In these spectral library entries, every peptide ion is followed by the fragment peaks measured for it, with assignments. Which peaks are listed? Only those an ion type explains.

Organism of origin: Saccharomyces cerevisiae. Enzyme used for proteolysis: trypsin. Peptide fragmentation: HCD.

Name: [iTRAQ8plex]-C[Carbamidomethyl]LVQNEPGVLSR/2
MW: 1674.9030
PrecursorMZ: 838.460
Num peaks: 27
155.081 11 internal PG
175.119 21 y1
245.124 7 y2-NH3
254.150 16 internal PGV
305.214 8 tag ion
358.209 8 y3-NH3
367.234 9 internal PGVL
437.250 11 a1
465.244 26 b1
550.334 10 a2
578.329 21 b2
610.367 8 y6-H2O
611.350 19 y6-NH3
628.377 100 y6
649.403 6 a3
677.397 18 b3
739.410 6 y7-H2O
757.421 11 y7
805.455 10 b4
854.437 6 y8-NH3
871.460 9 y8
919.498 8 b5
982.496 7 y9-NH3
999.519 11 y9
1048.541 6 b6
1098.587 9 y10
1211.673 12 y11
Probability: 99%

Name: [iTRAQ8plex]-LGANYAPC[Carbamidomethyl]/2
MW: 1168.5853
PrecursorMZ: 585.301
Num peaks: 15
133.043 5 Imm-C(cam)
136.076 43 Imm-Y
179.048 68 y1
276.101 100 y2
305.214 11 tag ion
347.138 2 y3
390.304 11 a1
418.298 21 b1
475.320 20 b2
518.362 7 a3
546.357 25 b3
632.405 12 a4
660.400 64 b4
795.468 15 a5
823.463 10 b5
Probability: 99%